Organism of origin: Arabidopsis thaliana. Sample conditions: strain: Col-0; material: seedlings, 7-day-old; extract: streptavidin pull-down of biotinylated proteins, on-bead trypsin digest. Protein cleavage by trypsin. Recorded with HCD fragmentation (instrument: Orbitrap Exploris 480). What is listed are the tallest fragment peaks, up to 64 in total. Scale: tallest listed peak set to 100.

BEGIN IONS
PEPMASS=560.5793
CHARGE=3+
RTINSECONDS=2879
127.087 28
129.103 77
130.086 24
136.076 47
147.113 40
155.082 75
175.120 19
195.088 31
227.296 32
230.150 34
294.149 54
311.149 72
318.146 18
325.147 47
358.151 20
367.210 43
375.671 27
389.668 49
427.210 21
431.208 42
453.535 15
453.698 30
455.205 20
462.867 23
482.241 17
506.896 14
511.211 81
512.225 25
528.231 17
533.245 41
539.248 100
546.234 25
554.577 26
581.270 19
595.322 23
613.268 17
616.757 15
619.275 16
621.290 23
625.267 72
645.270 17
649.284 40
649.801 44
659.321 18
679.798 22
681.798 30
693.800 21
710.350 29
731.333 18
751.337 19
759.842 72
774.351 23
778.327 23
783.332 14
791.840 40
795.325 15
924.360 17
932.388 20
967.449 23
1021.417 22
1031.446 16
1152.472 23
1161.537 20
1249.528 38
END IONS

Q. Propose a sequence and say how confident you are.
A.
#1 PGYHGHEQDIDHM[Oxidation]K, probability 99%

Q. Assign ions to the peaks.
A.
- precursor-64(3+), 539.248
- b9(2+), 511.211
- y1-18, 129.103
- b2, 155.082
- y13-64(2+), 759.842
- b11(2+), 625.267
- y2, 294.149
- b7(2+), 389.668
- imm Y, 136.076
- b6(2+), 325.147
- y11-64(2+), 649.801
- y3-64, 367.210
- y3, 431.208
- y13(2+), 791.840
- y1, 147.113
- b6, 649.284
- b11, 1249.528
- y2-64, 230.150
- internal HG, 195.088
- b8(2+), 453.698
- y11(2+), 681.798
- y6-64, 710.350
- a2, 127.087
- precursor-18(3+), 554.577
- y4, 546.234
- b5, 512.225
- y1-17, 130.086
- b7, 778.327
- y8-64, 967.449
- a6, 621.290
- y5-64, 595.322
- y6, 774.351
- b9, 1021.417
- a4, 427.210
- b12(2+), 693.800
- b4, 455.205
- y10-64, 1161.537
- internal GYH, 358.151
- y10-64(2+), 581.270
- b3, 318.146
- y5, 659.321
- y13(3+), 528.231
- y4-64, 482.241
- y10(2+), 613.268
- y8, 1031.446
- b11-17(2+), 616.757
- y13-17(2+), 783.332